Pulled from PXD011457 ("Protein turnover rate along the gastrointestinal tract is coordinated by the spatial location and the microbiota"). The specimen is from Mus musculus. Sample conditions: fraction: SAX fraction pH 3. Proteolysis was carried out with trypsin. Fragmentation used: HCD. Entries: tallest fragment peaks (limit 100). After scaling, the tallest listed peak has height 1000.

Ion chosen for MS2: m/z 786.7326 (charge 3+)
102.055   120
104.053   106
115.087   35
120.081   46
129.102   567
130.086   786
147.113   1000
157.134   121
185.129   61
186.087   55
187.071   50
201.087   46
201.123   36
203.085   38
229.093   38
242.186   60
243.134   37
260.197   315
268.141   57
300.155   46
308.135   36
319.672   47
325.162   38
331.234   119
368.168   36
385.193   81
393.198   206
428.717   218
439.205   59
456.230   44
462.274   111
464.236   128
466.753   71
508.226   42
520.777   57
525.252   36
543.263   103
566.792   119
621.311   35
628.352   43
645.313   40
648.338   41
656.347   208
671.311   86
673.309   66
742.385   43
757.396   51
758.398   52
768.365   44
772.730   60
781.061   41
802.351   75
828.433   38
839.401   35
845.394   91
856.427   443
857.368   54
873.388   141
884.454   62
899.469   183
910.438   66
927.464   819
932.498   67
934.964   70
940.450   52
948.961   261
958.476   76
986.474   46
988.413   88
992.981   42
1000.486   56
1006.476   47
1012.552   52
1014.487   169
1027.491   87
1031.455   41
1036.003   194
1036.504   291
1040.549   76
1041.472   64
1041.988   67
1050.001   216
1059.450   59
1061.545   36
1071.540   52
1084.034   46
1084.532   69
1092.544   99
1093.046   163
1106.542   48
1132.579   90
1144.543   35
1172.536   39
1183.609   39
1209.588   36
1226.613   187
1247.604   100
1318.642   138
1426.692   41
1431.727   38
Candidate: (+43.01)-GQRASLEAAIADAEQRGEMAIK
P(correct): 90%
Mods: carbamylation on the N-terminus; Elemental formula: C96H164N32O35S; Precursor mass error: +0.1 ppm; Matched intensity: 74%; Backbone bonds with an ion: 18 of 21; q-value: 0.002; Protein: Keratin, type II cytoskeletal 8 (Krt8, P11679); Location: 332-353; Observed mass: 2357.176 Da; Residues the ladder does not order: G1-Q2, Q15-R16, G17-E18
Peak labels:
mz,ion
147.113,y1 +K
260.197,y2 +I
331.234,y3 +A
462.274,y4 +M
648.338,y6 +GE
932.498,y8 +QR
466.753,y8^2
1061.545,y9 +E
1132.579,y10 +A
566.792,y10^2
1247.604,y11 +D
1318.642,y12 +A
1431.727,y13 +I
229.093,b2 +(+43.01)-GQ
385.193,b3 +R
456.230,b4 +A
543.263,b5 +S
656.347,b6 +L
393.198,b7^2 +E
856.427,b8 +A
428.717,b8^2
927.464,b9 +A
464.236,b9^2
1040.549,b10 +I
520.777,b10^2
1226.613,b12 +AD
1426.692,b14 +AE
948.961,b18^2
1014.487,b19^2 +M
1050.001,b20^2 +A
1106.542,b21^2 +I
129.102,y1-18
130.086,y1-17
242.186,y2-18
899.469,y17-18^2
368.168,b3-17
439.205,b4-17
525.252,b5-18
319.672,b6-18^2
768.365,b7-17
839.401,b8-17
910.438,b9-17
1209.588,b12-17
940.450,b18-17^2
628.352,a6
828.433,a8
1012.552,a10
781.061,precursor-17^3
157.134,AI-28 internal
185.129,AI internal
187.071,AD internal
201.087,EA internal
201.123,SL internal
203.085,MA internal
243.134,LE internal
300.155,IAD internal
102.055,immonium E
104.053,immonium M